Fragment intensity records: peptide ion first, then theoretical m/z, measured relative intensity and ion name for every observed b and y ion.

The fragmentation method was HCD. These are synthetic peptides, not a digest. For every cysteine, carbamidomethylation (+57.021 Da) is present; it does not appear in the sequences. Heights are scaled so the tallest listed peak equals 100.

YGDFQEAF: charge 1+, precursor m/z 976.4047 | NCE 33
166.086   11 [y1]; 221.092   10 [b2]; 237.123   8 [y2];
336.119   100 [b3]; 483.187   15 [b4]; 611.246   10 [b5];
740.289   13 [b6]; 811.326   4 [b7]

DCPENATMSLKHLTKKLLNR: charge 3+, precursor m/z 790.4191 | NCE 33
175.119   39 [y1]; 276.065   36 [b2]; 289.162   4 [y2];
402.246   5 [y3]; 515.330   12 [y4]; 561.859   12 [y9++];
625.906   9 [y10++]; 643.425   16 [y5]; 682.448   6 [y11++];
725.964   16 [y12++]; 771.520   7 [y6]; 791.485   12 [y13++];
842.009   45 [y14++]; 872.568   23 [y7]; 877.527   29 [y15++];
934.549   37 [y16++]; 985.652   13 [y8]; 999.070   20 [y17++];
1047.596   100 [y18++]; 1122.711   25 [y9]; 1250.806   11 [y10]

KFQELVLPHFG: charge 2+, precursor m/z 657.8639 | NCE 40
223.108   19 [y2]; 276.171   18 [b2]; 323.682   1 [b5++];
360.167   82 [y3]; 373.216   3 [b6++]; 404.229   9 [b3];
457.219   100 [y4]; 533.272   11 [b4]; 546.814   3 [b9++];
570.303   14 [y5]; 646.356   30 [b5]; 669.372   5 [y6];
745.424   49 [b6]; 782.456   3 [y7]; 858.508   46 [b7];
911.499   3 [y8]; 955.561   8 [b8]